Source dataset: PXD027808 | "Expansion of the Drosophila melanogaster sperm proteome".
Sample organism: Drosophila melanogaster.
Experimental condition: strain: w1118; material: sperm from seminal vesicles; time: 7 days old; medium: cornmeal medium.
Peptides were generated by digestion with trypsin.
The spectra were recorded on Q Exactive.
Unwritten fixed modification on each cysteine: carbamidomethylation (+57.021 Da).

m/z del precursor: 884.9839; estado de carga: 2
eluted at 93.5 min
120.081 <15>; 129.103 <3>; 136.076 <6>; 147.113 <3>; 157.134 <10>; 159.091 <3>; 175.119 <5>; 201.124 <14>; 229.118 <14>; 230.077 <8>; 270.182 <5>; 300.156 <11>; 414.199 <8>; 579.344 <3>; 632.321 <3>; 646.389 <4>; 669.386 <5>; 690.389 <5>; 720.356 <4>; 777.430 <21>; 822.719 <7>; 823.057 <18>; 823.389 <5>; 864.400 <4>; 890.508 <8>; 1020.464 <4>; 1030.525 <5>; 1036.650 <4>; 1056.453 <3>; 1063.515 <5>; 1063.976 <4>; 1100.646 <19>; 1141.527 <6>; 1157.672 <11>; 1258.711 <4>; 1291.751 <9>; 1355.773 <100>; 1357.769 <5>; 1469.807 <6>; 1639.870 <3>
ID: DLANPTGPLLSAALM[Oxidation]LR - 99%
Modified residues: oxidation on M15 | Chemical formula: C77H133N21O24S | Theoretical neutral mass: 1767.9553 Da | Explained intensity: 63% | Bonds covered: 10 of 16 | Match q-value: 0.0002 | Stretches of unproven order: D1-L2, P8-L9, A12-L16
Identified fragments:
  175.119 y1
  690.389 y6
  777.430 y7
  890.508 y8
  1100.646 y10
  1157.672 y11
  579.344 y11²⁺
  1258.711 y12
  1355.773 y13
  1469.807 y14
  229.118 b2
  300.156 b3
  414.199 b4
  1036.650 y10-CH4SO
  669.386 y13-H2O²⁺
  201.124 a2